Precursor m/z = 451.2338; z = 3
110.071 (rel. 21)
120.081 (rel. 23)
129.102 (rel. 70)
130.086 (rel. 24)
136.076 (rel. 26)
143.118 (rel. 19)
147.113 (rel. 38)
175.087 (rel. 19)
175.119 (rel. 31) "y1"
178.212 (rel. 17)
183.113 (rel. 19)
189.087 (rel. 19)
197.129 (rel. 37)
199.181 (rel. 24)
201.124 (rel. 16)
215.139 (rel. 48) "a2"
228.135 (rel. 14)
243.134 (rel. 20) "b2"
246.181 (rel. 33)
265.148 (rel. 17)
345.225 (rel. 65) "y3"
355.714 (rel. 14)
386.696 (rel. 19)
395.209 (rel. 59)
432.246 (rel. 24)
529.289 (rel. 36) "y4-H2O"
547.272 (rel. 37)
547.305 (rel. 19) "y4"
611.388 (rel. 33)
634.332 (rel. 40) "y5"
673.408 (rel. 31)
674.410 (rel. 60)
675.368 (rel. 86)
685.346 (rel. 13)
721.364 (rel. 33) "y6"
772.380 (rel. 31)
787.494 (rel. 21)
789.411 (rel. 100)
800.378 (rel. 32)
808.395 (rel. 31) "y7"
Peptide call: EILSTSSSW[+15.9949]GLR
Conf.: very strong
Modifications: oxidation on W9
Monoisotopic mass: 1350.6779 Da
Share of listed intensity explained: 25%
Observed mass: 1350.680 Da
Residues the ladder does not order: E1-I2, L3-T5, G10-L11

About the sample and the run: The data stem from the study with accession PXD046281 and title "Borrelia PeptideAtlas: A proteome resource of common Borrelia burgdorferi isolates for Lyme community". The material is from Borreliella burgdorferi. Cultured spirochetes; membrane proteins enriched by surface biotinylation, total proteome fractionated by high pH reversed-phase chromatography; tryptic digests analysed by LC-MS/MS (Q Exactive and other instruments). Sample details: run type: fraction series; strain: B31-5A4; extract: total proteome, high pH reversed-phase fractionation; fraction: fraction 6.